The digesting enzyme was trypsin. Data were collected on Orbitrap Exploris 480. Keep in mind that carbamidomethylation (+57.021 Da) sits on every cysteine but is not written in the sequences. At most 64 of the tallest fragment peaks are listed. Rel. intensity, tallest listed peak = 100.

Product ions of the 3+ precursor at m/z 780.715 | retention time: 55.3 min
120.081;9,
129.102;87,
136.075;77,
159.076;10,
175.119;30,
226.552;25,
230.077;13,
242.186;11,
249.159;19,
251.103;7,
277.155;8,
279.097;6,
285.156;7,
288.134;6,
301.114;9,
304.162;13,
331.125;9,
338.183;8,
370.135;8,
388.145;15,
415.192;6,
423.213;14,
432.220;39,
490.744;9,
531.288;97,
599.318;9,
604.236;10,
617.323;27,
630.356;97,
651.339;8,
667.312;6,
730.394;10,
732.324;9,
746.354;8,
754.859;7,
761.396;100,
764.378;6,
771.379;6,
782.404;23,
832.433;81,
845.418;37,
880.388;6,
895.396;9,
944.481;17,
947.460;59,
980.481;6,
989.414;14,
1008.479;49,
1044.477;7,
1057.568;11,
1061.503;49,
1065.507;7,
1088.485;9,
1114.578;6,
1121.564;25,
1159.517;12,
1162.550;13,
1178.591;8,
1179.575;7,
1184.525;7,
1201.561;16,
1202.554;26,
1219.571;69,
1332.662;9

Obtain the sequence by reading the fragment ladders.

Given a precursor m/z of 780.715 and a charge of 3+, the neutral mass equals 2339.123 Da.

From a start of water plus a proton (19.018), the y ions read from the C-terminal end:
y1 175.119: +156.101 = R
y2 304.162: +129.043 = E
y3 432.220: +128.058 = Q
y4 531.288: +99.068 = V
y5 630.356: +99.068 = V
y6 761.396: +131.040 = M
y7 832.433: +71.037 = A
y8 947.460: +115.027 = D
y9 1061.503: +114.043 = N
y10 1162.550: +101.047 = T
y11 1219.571: +57.021 = G
y12 1332.662: +113.091 = L/I
Mass difference, last y ion to MH+: 1007.47 = residues left unassigned

b series, reading in from the N-terminus, initial value a proton (1.007):
b2 242.186: +241.179 = a gap (could be K + L/I, in either order)
b 730.394: +488.208 = residues left unassigned
b 845.418: +115.024 = D
b 1008.479: +163.061 = Y
b 1121.564: +113.085 = L/I
b 1178.591: +57.027 = G

From these steps alone: [gap 241.179][gap 488.208]DYLGTNDAMVVQER. L is written for L/I.

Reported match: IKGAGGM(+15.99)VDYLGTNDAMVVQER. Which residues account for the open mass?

241.179: IK, 241.179 by calculation
488.208: GAGGM(+15.99)V, 488.205 by calculation
Calculated mass 2339.125 Da; observed 2339.123 Da.

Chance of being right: 0.98
Peak annotations: 136.075: Y immonium; 159.076: internal-GT; 175.119: y1; 230.077: internal-ND; 242.186: b2; 249.159: internal-YL-CO; 251.103: internal-DY-CO; 277.155: internal-YL; 279.097: internal-DY; 301.114: internal-NDA; 304.162: y2; 331.125: internal-TND; 388.145: internal-GTND; 415.192: y3-NH3; 423.213: b9^2+; 432.220: y3; 531.288: y4; 630.356: y5; 730.394: b8; 754.859: b15^2+; 761.396: y6; 832.433: y7; 845.418: b9; 944.481: b10-CH4SO; 947.460: y8; 980.481: a10; 1008.479: b10; 1044.477: y9-NH3; 1057.568: b11-CH4SO; 1061.503: y9; 1121.564: b11; 1162.550: y10; 1178.591: b12; 1201.561: y11-H2O; 1202.554: y11-NH3; 1219.571: y11; 1332.662: y12